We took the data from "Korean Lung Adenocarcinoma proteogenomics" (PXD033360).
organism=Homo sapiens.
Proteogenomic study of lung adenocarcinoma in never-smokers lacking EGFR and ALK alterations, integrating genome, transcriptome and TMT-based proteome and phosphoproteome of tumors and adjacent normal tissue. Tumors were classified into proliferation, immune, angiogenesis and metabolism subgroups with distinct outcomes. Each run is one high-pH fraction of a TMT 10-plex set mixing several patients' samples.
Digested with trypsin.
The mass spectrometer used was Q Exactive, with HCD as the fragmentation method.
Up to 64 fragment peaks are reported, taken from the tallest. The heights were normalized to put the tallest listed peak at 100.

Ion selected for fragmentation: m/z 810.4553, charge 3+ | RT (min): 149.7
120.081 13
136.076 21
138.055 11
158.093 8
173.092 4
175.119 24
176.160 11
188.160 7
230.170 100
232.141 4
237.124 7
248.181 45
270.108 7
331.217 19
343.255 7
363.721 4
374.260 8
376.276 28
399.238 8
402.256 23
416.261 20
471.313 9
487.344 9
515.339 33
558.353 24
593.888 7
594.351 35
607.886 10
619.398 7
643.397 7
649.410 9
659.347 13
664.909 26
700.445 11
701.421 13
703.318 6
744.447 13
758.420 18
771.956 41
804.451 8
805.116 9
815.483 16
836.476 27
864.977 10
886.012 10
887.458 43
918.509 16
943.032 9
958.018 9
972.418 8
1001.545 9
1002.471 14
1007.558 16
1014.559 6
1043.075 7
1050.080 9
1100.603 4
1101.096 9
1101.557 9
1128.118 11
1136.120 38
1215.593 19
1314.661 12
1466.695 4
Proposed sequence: [+229.1629]-TALWGK[+229.1629]VNVDEVGGEALGR
Estimated probability: 0.99
Alternatives: none found
Calculated monoisotopic mass: 2428.3480 Da
Intensity explained: 61%
Backbone bonds with an ion: 15 of 18
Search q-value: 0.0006
From protein: Hemoglobin subunit beta (HBB, P68871)
Protein positions: 13-31
Organism: Homo sapiens
Termini: one end was not made by the enzyme
Assignments: [(230.170, "intact tag"), (887.458, "y9"), (771.956, "b10++"), (515.339, "b3"), (836.476, "b11++"), (664.909, "b8++"), (175.119, "y1"), (558.353, "b6++"), (402.256, "b2"), (416.261, "y4"), (331.217, "b1"), (1215.593, "y12"), (758.420, "y8"), (1007.558, "b15++"), (701.421, "b4"), (659.347, "y7"), (1314.661, "y13"), (1128.118, "b18++"), (607.886, "b7++"), (886.012, "b12++"), (864.977, "y15++"), (1101.557, "y11"), (487.344, "a3"), (1050.080, "y18++"), (943.032, "b14++"), (958.018, "y16++"), (158.093, "y1-NH3"), (399.238, "y4-NH3"), (804.451, "p-H2O+++"), (374.260, "a2"), (1043.075, "b16++"), (1014.559, "y17++"), (232.141, "y2")]